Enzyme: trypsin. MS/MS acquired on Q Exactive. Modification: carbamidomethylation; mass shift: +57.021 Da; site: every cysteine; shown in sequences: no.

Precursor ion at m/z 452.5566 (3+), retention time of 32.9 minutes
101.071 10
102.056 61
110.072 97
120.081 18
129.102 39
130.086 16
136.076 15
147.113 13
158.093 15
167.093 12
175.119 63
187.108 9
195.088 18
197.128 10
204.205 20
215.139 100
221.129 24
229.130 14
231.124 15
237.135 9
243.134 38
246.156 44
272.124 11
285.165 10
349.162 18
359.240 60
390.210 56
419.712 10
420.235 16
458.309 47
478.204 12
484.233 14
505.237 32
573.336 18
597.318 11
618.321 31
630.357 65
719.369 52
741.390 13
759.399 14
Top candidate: LEEAGHTIDGGTR (0.99)
PTMs: none
Formula: C55H90N18O22
Bonds covered: 6 of 12
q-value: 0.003
Precursor neutral mass: 1354.648 Da
Specificity: one end was not made by the enzyme
Stretches of unproven order: L1-E2, E3-H6, G10-T12
Identified fragments:
102.056,immonium E
110.072,immonium H
158.093,y1-NH3
167.093,internal GH-CO
175.119,y1
195.088,internal GH
215.139,a2
243.134,b2
390.210,y4
419.712,y8-H2O(2+)
484.233,y10-NH3(2+)
505.237,y5
618.321,y6
719.369,y7